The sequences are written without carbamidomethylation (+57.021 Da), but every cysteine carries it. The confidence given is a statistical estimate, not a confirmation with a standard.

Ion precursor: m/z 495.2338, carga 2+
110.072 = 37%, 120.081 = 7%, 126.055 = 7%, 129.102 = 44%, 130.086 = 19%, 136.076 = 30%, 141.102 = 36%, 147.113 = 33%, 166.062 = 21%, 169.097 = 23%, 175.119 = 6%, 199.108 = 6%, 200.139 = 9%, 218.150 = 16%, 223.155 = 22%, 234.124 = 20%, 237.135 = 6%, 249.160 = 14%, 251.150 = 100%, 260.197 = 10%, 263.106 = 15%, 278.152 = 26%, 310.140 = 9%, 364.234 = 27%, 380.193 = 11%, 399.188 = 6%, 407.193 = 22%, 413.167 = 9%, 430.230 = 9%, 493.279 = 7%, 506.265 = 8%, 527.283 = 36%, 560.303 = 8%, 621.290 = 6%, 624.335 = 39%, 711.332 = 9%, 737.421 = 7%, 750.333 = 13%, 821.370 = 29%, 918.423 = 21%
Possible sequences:
1. APAEDVEMK	confident
Mods: none | Monoisotopic mass: 988.4535 Da | Precursor mass error: -0.5 ppm | Intensity explained: 37% | Bonds covered: 8 of 8 | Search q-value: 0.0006 | Stretches of unproven order: none
Annotated peaks: 129.102 (y1-18) | 130.086 (y1-17) | 141.102 (a2) | 147.113 (y1) | 169.097 (b2) | 278.152 (y2) | 407.193 (y3) | 413.167 (int. PAED) | 506.265 (y4) | 621.290 (y5) | 750.333 (y6) | 821.370 (y7) | 918.423 (y8)

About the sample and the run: Species in the dataset: Spodoptera frugiperda and Trichoplusia ni. Sample conditions: strain: Sf21; material: cells; extract: tryptic peptides, high pH reversed-phase prefractionated; method: MaxQuant Andromeda peak list, HCD FTMS. Proteins were subjected to digestion with trypsin. The peak lists were processed by MaxQuant, which moves fragments of known charge to their 1+ m/z.